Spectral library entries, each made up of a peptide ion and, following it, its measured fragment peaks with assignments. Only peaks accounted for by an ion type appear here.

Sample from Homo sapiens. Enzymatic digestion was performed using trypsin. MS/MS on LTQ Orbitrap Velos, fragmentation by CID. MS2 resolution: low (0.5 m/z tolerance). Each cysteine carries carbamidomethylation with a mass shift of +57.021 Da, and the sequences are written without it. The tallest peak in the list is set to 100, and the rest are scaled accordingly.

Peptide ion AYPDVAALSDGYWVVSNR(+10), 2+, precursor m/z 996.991
386.33 <16> [y3] 485.36 <17> [y4]
546.21 <5> [b5] 567.35 <5> [y5-NH3]
584.34 <19> [y5] 585.29 <4> [y5+i]
617.43 <6> [b6] 688.40 <8> [b7]
770.47 <43> [y6] 771.46 <15> [y6+i]
801.38 <13> [b8] 802.48 <8> [b8+i]
871.08 <14> [y16-H2O²⁺] 880.18 <53> [y16²⁺]
933.56 <10> [y7] 934.53 <5> [y7+i]
1003.55 <10> [b10] 1105.51 <48> [y9]
1106.48 <25> [y9+i] 1175.56 <6> [y10-NH3]
1176.66 <5> [y10-NH3+i] 1192.56 <100> [y10]
1193.52 <49> [y10+i] 1223.48 <7> [b12]
1305.67 <36> [y11] 1306.64 <31> [y11+i]
1376.69 <19> [y12] 1377.65 <19> [y12+i]
1409.72 <5> [b13] 1447.80 <18> [y13]
1448.75 <12> [y13+i] 1508.64 <13> [b14]
1509.59 <10> [b14+i] 1607.74 <11> [b15]
Reliability: 0.99

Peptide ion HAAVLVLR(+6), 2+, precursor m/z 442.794
181.10 <18> [y1 or a2] 209.08 <42> [b2]
262.15 <27> [b3-H2O] 280.17 <6> [b3]
294.23 <3> [y2] 379.27 <9> [b4]
380.30 <3> [b4+i] 393.29 <7> [y3]
474.27 <2> [b5-H2O] 492.18 <5> [b5]
506.35 <27> [y4] 507.33 <4> [y4+i]
591.30 <6> [b6] 592.34 <3> [b6+i]
605.40 <39> [y5] 606.39 <10> [y5+i]
676.44 <100> [y6] 677.42 <29> [y6+i]
747.47 <53> [y7] 748.45 <18> [y7+i]
Reliability: 0.99